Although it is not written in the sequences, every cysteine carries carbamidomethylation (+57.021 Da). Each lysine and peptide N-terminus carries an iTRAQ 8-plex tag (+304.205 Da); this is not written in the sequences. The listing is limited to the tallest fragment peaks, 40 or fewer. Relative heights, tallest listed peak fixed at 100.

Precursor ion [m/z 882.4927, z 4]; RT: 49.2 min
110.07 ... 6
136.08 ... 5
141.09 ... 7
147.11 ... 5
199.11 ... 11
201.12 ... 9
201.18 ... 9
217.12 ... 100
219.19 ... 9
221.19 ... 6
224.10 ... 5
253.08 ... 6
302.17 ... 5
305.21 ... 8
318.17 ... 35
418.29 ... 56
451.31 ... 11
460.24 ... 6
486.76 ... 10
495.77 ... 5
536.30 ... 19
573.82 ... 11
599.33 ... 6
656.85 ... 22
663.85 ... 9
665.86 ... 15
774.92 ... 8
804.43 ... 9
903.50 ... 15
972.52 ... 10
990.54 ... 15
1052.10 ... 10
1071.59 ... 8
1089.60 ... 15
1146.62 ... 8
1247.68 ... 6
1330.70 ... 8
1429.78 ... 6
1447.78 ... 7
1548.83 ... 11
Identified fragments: y1 +K 451.31; y13^2 1052.10; y21^3 972.52; imm(H) 110.07; imm(Y) 136.08
ID: HAVATINGQEVPVYDAIKDDAFLK
Confidence: low

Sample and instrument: Biological source: Penaeus vannamei. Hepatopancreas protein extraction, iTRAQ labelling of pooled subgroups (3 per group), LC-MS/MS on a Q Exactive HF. The sample: material: hepatopancreas; treatment: white spot syndrome virus infection; time: 12 h post infection. Protease: trypsin. MS used: Q Exactive HF.